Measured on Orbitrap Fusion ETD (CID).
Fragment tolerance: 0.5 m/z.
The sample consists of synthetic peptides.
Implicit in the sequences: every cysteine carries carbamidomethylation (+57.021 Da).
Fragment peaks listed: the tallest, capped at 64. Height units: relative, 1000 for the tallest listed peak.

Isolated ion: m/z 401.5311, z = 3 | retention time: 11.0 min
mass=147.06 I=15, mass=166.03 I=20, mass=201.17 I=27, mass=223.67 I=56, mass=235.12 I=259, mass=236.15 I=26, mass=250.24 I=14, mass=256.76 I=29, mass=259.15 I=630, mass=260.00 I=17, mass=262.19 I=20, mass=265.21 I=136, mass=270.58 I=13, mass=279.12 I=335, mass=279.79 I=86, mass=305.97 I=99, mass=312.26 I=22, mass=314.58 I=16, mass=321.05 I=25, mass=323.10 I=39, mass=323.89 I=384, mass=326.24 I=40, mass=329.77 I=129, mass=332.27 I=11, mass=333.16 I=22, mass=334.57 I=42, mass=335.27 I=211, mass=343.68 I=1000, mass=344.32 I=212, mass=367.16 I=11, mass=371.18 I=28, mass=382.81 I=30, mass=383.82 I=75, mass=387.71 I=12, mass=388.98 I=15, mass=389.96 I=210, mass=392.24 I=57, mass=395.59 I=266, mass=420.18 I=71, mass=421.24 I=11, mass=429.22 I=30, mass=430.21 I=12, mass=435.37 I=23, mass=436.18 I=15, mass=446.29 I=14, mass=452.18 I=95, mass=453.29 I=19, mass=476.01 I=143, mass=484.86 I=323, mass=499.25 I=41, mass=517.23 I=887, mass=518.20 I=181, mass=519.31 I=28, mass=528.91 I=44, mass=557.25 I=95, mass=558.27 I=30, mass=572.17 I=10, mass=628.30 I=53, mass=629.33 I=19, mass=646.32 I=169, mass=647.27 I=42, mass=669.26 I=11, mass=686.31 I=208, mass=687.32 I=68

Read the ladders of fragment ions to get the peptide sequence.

The 3+ precursor at m/z 401.5311 corresponds to a neutral mass of 1201.571 Da.

In the y series, reading runs from the C-terminus and begins at water plus a proton (19.018):
y2 262.19: +243.17 = possibly D + K/Q, or E + N, or G + W, or R + S (order not shown)
y3 333.16: +70.97 = A
y4 420.18: +87.02 = S
y5 517.23: +97.05 = P
y6 646.32: +129.09 = E
How far from the last y ion to MH+? 556.26 = a gap of unknown composition

b ladder as read from the N-terminus, with a proton (1.007) as the base:
b2 235.12: +234.11 = possibly A + Y, or F + S, or H + P, or M(+15.99) + S (order not shown)
b4 429.22: +194.10 = possibly G + H, or P + P (order not shown)
b5 557.25: +128.03 = K/Q
b6 686.31: +129.06 = E

From these steps alone: [gap 234.11][gap 194.10](K/Q)EPSA[gap 243.17].

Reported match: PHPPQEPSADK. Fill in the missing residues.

- PH: calculated 234.112, observed 234.11
- PP: calculated 194.106, observed 194.10
- DK: calculated 243.122, observed 243.17
The whole peptide comes to 1201.573 Da, against 1201.571 measured.

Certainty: secure, 99%
Fragment ions: b2 (235.12) | y5^2+ (259.15) | y2 (262.19) | b5^2+ (279.12) | y6^2+ (323.89) | y3 (333.16) | b6^2+ (343.68) | b7^2+ (392.24) | p-H2O^3+ (395.59) | y4 (420.18) | y4 iso1 (421.24) | b4 (429.22) | b4 iso1 (430.21) | y9^2+ (484.86) | y5-H2O (499.25) | y5 (517.23) | y5 iso1 (518.20) | b10^2+ (528.91) | b5 (557.25) | b5 iso1 (558.27) | y6-H2O (628.30) | y6-H2O iso1 (629.33) | y6 (646.32) | y6 iso1 (647.27) | b6 (686.31) | b6 iso1 (687.32)